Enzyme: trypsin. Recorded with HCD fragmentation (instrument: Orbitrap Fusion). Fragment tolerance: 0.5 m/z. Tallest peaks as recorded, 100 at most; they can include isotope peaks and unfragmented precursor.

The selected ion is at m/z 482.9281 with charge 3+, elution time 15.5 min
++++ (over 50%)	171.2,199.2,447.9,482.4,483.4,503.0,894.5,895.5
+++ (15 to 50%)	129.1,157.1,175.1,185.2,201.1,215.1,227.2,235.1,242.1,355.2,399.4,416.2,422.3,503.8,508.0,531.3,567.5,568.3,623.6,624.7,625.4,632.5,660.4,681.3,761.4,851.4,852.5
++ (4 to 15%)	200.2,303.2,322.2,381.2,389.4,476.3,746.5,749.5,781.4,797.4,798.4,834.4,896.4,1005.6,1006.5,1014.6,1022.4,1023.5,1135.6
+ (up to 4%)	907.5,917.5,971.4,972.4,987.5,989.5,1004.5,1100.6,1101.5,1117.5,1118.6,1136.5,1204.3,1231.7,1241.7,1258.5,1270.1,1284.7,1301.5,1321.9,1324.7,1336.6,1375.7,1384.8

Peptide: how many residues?
Its length is 13 residues.

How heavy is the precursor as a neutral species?
Neutral mass: 1445.762 Da; formula: (m/z − 1.00728) × 3.

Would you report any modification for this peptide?
No.

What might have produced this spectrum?
VVIIQPHEDGSPR
Estimated confidence: firm

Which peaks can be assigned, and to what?
| m/z | ion |
|---|---|
| 894.5 | y8 |
| 447.9 | y8^2+ |
| 171.2 | a2 |
| 199.2 | b2 |
| 895.5 | y8 isotope |
| 399.4 | y7^2+ |
| 157.1 | y1-H2O |
| 660.4 | y6 |
| 568.3 | y10^2+ |
| 175.1 | y1 |
| 416.2 | y4 |
| 632.5 | b6-H2O |
| 531.3 | y5 |
| 797.4 | y7 |
| 1014.6 | b9-NH3 |
| 1022.4 | y9 |
| 1023.5 | y9 isotope |
| 798.4 | y7 isotope |
| 1135.6 | y10 |
| 1004.5 | y9-H2O |
| 1136.5 | y10 isotope |

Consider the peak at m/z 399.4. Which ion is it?
m/z 399.4 corresponds to y7^2+, i.e. the last 7 residues (HEDGSPR), charge 2+.